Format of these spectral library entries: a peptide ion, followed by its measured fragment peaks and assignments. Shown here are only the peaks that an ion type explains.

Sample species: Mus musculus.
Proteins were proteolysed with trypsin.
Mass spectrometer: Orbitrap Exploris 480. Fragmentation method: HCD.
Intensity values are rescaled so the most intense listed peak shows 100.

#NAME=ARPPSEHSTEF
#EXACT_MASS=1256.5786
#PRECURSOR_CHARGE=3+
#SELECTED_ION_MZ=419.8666
| m/z | Abund (%) | Ion |
| --- | --- | --- |
| 166.087 | 100.0 | y1 |
| 211.120 | 43.4 | b2-NH3 |
| 228.144 | 24.5 | b2 |
| 325.193 | 17.0 | b3 |
| 388.196 | 86.2 | b7(2+) |
| 422.706 | 75.9 | b8-H2O(2+) |
| 431.712 | 37.6 | b8(2+) |
| 473.231 | 52.8 | b9-H2O(2+) |
| 537.758 | 23.5 | b10-H2O(2+) |
| 638.326 | 93.9 | b6 |
| 775.388 | 31.2 | b7 |
END
Reliability: 0.99

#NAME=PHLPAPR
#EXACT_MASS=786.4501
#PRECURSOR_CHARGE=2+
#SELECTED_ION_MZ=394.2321
| m/z | Abund (%) | Ion |
| --- | --- | --- |
| 86.096 | 37.2 | imm. L/I |
| 110.071 | 17.5 | imm. H |
| 175.119 | 10.2 | y1 |
| 207.124 | 8.3 | a2 |
| 223.156 | 13.1 | int(HL-CO) |
| 235.119 | 86.8 | b2 |
| 251.151 | 13.3 | int(HL) |
| 255.147 | 9.4 | y2-NH3 |
| 272.173 | 3.7 | y2 |
| 345.707 | 12.8 | y6(2+) |
| 348.205 | 8.8 | b3 |
| 440.262 | 100.0 | y4 |
| 553.346 | 56.1 | y5 |
| 690.404 | 14.5 | y6 |
END
Reliability: 0.98

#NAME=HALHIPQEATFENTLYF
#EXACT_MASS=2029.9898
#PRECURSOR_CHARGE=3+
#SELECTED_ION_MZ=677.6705
| m/z | Abund (%) | Ion |
| --- | --- | --- |
| 166.086 | 21.2 | y1 |
| 198.088 | 26.4 | int(NT-H2O) |
| 209.103 | 13.9 | b2 |
| 216.099 | 16.9 | int(NT) |
| 277.119 | 16.5 | int(FE) |
| 329.151 | 67.4 | y2 |
| 459.247 | 32.0 | b4 |
| 463.744 | 15.6 | b8(2+) |
| 492.210 | 13.5 | int(TFEN) |
| 499.264 | 34.6 | b9(2+) |
| 540.783 | 80.7 | b10-H2O(2+) |
| 544.337 | 36.3 | a5 |
| 549.789 | 38.3 | b10(2+) |
| 572.328 | 100.0 | b5 |
| 614.316 | 47.4 | b11-H2O(2+) |
| 687.845 | 55.3 | b12(2+) |
| 744.862 | 35.1 | b13(2+) |
| 786.391 | 64.8 | b14-H2O(2+) |
| 786.877 | 19.3 | b14-NH3(2+) |
| 795.389 | 30.8 | b14(2+) |
| 997.515 | 27.4 | b9 |
| 1080.550 | 16.2 | b10-H2O |
| 1245.653 | 16.3 | b11 |
END
Reliability: 0.99

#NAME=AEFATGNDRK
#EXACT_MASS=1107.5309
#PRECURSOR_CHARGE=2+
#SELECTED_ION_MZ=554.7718
| m/z | Abund (%) | Ion |
| --- | --- | --- |
| 120.081 | 81.0 | imm. F |
| 129.102 | 13.8 | y1-H2O |
| 147.113 | 8.0 | y1 |
| 173.092 | 50.9 | a2 |
| 191.118 | 17.8 | int(FA-CO) |
| 201.087 | 76.3 | b2 |
| 219.113 | 11.2 | int(FA) |
| 303.215 | 15.1 | y2 |
| 345.680 | 17.8 | y6(2+) |
| 348.155 | 23.4 | b3 |
| 381.199 | 12.7 | y7(2+) |
| 445.729 | 10.4 | y8-H2O(2+) |
| 454.733 | 23.3 | y8(2+) |
| 510.248 | 7.4 | y9-H2O(2+) |
| 519.255 | 6.0 | y9(2+) |
| 532.287 | 5.6 | y4 |
| 589.305 | 48.8 | y5 |
| 673.333 | 6.5 | y6-NH3 |
| 690.350 | 100.0 | y6 |
| 743.380 | 6.9 | y7-H2O |
| 744.366 | 7.6 | y7-NH3 |
| 761.387 | 81.5 | y7 |
| 891.425 | 5.5 | y8-NH3 |
| 908.457 | 58.3 | y8 |
END
Reliability: 0.99